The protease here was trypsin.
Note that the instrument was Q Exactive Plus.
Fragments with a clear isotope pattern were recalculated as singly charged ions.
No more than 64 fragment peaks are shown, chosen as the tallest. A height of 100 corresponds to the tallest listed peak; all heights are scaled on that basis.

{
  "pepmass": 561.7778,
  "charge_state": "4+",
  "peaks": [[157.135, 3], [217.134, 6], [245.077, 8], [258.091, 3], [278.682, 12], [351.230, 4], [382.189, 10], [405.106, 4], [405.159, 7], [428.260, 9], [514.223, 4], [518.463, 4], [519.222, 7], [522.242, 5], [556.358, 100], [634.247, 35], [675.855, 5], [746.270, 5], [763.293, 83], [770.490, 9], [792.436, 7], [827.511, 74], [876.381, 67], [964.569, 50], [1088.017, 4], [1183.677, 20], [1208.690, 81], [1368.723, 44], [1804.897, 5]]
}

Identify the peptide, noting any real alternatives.
KTC[Carbamidomethyl]EDELC[Carbamidomethyl]PFHGTLPVRGK
Chance of being right: 99%

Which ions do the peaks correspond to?
| m/z | ion |
|---|---|
| 556.36 | y5 |
| 278.68 | y5²⁺ |
| 770.49 | y7 |
| 827.51 | y8 |
| 964.57 | y9 |
| 1208.69 | y11 |
| 1368.72 | y12 |
| 519.22 | b4 |
| 634.25 | b5 |
| 763.29 | b6 |
| 876.38 | b7 |
| 675.86 | y12-H2O²⁺ |
| 746.27 | b6-NH3 |
| 245.08 | int ED |
| 258.09 | int C[Carbamidomethyl]P |
| 382.19 | int PFH |
| 405.11 | int C[Carbamidomethyl]ED |
| 405.16 | int C[Carbamidomethyl]PF |

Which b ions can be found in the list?
b4, b5, b6 and b7.

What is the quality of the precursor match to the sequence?
The m/z should be 561.7780 in theory, so the error is -0.3 ppm.